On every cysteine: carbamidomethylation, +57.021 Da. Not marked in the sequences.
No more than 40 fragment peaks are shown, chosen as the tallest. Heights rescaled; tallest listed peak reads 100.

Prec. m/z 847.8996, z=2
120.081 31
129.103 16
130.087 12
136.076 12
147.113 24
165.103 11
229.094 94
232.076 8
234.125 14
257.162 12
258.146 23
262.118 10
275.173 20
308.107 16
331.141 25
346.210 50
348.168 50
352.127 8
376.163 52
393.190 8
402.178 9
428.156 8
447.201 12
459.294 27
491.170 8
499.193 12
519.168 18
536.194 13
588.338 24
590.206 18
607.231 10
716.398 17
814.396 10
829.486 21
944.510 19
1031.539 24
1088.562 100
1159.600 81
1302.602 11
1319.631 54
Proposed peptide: GGNFCAGSDLQELAQK (very strong)
Modified residues: only the fixed ones
Molecular formula: C70H111N21O26S
Monoisotopic mass: 1693.7730 Da
Share of listed intensity explained: 88%
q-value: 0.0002
Observed mass: 1693.785 Da
Order not fixed by the main ion series: G1-N3
Peak assignments:
120.081: Imm-F
129.103: y(1)-H2O
130.087: y(1)-NH3
147.113: y(1)
229.094: b(3)
232.076: internal CA
234.125: internal NF-CO
257.162: y(2)-H2O
258.146: y(2)-NH3
262.118: internal NF
275.173: y(2)
308.107: internal FC
346.210: y(3)
348.168: a(4)
376.163: b(4)
459.294: y(4)
519.168: b(5)-NH3
536.194: b(5)
588.338: y(5)
590.206: b(6)-NH3
607.231: b(6)
716.398: y(6)
829.486: y(7)
944.510: y(8)
1031.539: y(9)
1088.562: y(10)
1159.600: y(11)
1302.602: y(12)-NH3
1319.631: y(12)

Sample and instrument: The sample was obtained from Nematostella vectensis. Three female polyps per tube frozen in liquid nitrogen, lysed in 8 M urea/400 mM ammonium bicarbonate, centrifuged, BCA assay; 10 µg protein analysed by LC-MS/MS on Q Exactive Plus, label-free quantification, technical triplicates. The sample: material: whole polyps (3 females pooled); strain: North Carolina population; treatment: control (20 °C, normal conditions). Proteins were cut into peptides with trypsin. Ions fragmented via HCD.